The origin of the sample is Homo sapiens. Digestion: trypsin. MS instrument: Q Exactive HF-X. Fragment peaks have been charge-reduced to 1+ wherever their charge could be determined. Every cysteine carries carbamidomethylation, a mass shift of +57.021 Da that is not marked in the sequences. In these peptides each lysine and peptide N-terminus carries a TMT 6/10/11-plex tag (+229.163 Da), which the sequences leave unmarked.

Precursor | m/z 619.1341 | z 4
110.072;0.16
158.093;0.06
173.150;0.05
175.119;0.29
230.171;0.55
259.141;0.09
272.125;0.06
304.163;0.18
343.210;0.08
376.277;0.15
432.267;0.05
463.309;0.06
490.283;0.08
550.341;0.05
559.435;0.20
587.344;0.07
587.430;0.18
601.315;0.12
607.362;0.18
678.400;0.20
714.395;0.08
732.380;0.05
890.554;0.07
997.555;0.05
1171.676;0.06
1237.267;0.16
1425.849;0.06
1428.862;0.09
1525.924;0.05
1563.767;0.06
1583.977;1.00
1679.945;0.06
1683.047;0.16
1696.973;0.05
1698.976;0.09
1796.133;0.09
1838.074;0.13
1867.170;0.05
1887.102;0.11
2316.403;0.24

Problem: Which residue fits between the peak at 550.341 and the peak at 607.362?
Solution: The distance between the peaks is 57.021, which fits the residue mass of glycine (G), 57.021.

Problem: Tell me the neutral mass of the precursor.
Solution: The neutral mass is 2472.507 Da, from (m/z − 1.00728) × 4.

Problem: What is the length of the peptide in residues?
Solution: A total of 15 residues.

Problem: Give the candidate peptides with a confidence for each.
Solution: KPQAEKVDVIAGSSK
Confidence in the match: 99%
Other candidates: nothing close

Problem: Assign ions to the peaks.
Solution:
1583.977	b8
230.171	cleaved tag
559.435	a1
678.400	y5
587.430	b1
607.362	y4
1683.047	b9
1237.267	precursor++
376.277	y1
1887.102	y14
1796.133	b10
890.554	y7
463.309	y2
550.341	y3
1867.170	b11

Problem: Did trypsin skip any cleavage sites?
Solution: 1 altogether: after K6.

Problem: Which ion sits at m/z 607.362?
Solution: The ion y4 gives the peak at m/z 607.362; it corresponds to the last 4 residues (GSSK), charge 1+.

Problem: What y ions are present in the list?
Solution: y1, y2, y3, y4, y5, y7 and y14.